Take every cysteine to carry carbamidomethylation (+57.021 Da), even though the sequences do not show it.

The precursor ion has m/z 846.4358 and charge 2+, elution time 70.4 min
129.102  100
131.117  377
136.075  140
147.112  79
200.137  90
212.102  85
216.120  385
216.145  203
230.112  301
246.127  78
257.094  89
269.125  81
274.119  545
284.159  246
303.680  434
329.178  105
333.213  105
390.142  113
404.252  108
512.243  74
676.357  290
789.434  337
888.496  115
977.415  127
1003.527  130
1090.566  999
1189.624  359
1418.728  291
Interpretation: LCTQVSDVINSAASVK
ID confidence: 99%
Error: +0.6 ppm | Bonds covered: 10 of 15 | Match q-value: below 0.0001 | From protein: Bacitracin synthetase (bacD, Q8DTJ8) | Observed mass: 1690.857 Da | Stretches of unproven order: L1-C2, T3-Q4, N10-A12, S14-V15
Peak labels:
129.102  100 y1-H2O
131.117  377 ?
136.075  140 ?
147.112  79 y1
200.137  90 ?
212.102  85 TQ-H2O internal
216.120  385 ?
216.145  203 ?
230.112  301 TQ internal
246.127  78 a2
257.094  89 ?
269.125  81 ?
274.119  545 b2
284.159  246 ?
303.680  434 ?
329.178  105 TQV internal
333.213  105 y3
390.142  113 CTQ internal
404.252  108 y4
512.243  74 ?
676.357  290 y7
789.434  337 y8
888.496  115 y9
977.415  127 ?
1003.527  130 y10
1090.566  999 y11
1189.624  359 y12
1418.728  291 y14

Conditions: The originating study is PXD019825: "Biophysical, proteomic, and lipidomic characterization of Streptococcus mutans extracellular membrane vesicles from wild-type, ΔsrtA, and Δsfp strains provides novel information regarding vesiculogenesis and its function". The sample was obtained from Streptococcus mutans serotype C. Sample conditions: material: cytoplasmic membrane; medium: Terleckyj defined medium; genotype: wild type. The proteins underwent trypsin digestion. Instrument for these spectra: Q Exactive HF.